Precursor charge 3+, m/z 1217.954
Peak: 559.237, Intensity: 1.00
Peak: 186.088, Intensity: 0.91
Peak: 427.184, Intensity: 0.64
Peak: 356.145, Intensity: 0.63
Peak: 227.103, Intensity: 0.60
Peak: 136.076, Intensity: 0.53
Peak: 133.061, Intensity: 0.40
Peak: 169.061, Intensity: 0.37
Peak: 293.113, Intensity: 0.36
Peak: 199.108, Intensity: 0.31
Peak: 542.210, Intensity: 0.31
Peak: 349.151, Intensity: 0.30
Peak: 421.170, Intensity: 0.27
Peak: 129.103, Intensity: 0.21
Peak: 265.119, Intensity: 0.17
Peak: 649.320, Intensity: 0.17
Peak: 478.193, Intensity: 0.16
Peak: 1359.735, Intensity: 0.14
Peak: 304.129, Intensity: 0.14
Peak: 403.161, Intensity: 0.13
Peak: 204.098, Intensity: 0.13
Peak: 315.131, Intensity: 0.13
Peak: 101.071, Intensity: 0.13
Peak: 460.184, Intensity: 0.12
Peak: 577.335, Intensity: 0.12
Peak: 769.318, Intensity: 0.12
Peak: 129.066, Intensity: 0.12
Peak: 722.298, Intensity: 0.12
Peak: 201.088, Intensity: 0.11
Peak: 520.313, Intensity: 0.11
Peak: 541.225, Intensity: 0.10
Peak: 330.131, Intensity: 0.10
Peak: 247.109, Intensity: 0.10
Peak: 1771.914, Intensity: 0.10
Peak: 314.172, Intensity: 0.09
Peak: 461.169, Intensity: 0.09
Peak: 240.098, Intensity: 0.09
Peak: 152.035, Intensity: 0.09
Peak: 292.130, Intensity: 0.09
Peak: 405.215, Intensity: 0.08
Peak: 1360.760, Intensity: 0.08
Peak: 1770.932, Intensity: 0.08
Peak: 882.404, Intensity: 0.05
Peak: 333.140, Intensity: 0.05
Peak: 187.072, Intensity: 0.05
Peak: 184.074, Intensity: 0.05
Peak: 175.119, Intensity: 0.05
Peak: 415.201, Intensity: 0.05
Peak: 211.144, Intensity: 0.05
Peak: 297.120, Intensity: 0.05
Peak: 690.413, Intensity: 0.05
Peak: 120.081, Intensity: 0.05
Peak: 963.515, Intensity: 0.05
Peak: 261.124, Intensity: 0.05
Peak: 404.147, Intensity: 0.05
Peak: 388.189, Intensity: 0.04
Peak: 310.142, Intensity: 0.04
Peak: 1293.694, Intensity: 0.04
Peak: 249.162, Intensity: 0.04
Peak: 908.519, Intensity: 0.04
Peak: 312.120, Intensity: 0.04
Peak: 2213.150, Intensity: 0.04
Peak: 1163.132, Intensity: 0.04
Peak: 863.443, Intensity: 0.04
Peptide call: GQYEQYLAELKPLREELGITLKEDLYPEEAN
P(correct): 90%
Close rivals: n/a
Formula: C164H255N39O55
Cleavages seen: 10 of 30
Order not shown by the fragments: G1-Q2, Q5-Y6, A8-L25, P27-E28
Fragment ions:
101.071	immonium Q
133.061	y1
136.076	immonium Y
169.061	b2-NH3
186.088	b2
187.072	y2-NH3
199.108	int PE-CO
201.088	int AE
204.098	y2
211.144	int PL
227.103	int PE
261.124	int YP
265.119	int YE-CO
292.130	int QY
293.113	int YE
312.120	int EEA-H2O
314.172	int LAE
315.131	y3-H2O
330.131	int EEA
333.140	y3
349.151	b3
356.145	int PEE
403.161	int QYE-H2O
405.215	int QYL
421.170	int QYE
427.184	int PEEA
460.184	b4-H2O
461.169	b4-NH3
478.193	b4
541.225	y5-H2O
542.210	y5-NH3
559.237	y5
722.298	y6
769.318	b6
882.404	b7
2213.150	b19-H2O

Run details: Taxonomy: Neurospora crassa. Conditions of this sample: strain: FGSC 2489; genotype: wild type; medium: Vogel's salts, pre-grown on 2% sucrose; treatment: D-galacturonic acid + L-rhamnose; dose: 1 mM each; time: 2 minute. Enzyme: trypsin. Source instrument: Q Exactive.